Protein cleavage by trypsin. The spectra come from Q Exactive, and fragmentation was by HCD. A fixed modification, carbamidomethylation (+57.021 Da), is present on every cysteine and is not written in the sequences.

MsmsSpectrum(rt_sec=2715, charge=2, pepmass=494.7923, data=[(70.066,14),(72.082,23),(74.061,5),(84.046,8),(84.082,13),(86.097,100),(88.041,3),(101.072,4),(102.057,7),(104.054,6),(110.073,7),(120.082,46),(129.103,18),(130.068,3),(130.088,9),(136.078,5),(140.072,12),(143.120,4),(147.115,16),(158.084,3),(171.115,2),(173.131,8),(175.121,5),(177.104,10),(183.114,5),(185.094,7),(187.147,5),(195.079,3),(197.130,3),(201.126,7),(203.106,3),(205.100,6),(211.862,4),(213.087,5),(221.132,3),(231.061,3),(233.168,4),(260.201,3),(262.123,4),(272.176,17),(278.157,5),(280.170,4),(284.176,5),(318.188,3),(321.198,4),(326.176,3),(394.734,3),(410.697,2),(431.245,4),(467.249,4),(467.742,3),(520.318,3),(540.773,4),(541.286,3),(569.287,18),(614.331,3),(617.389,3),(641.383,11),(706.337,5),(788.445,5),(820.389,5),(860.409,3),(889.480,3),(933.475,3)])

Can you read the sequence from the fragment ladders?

Precursor at m/z 494.7923 and 2+, hence neutral mass 987.570 Da.

y ions in order from the C-terminus, measured from water plus a proton (19.018):
y1 147.115: +128.097 = K
y2 284.176: +137.061 = H
y3 431.245: +147.069 = F
y5 641.383: +210.138 = a gap that could be L/I + P
y6 788.445: +147.062 = F
y7 889.480: +101.035 = T
Remaining mass between the last y ion and MH+: 99.10 = V

Partial sequence: VTF[210.138 Da]FHK.

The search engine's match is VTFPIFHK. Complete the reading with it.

210.138: PI, 210.137 by calculation
Peptide mass: 987.554 Da (calculated).

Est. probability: 99%
Assignments: P immonium at 70.07, V immonium at 72.08, T immonium at 74.06, K-NH3 immonium at 84.08, L/I immonium at 86.10, H immonium at 110.07, F immonium at 120.08, y1-H2O at 129.10, y1-NH3 at 130.09, y1 at 147.12, a2 at 173.13, b2-H2O at 183.11, b2 at 201.13, y2 at 284.18, y5++ at 321.20, y6++ at 394.73, y3 at 431.25, y5 at 641.38, y6 at 788.45, y7 at 889.48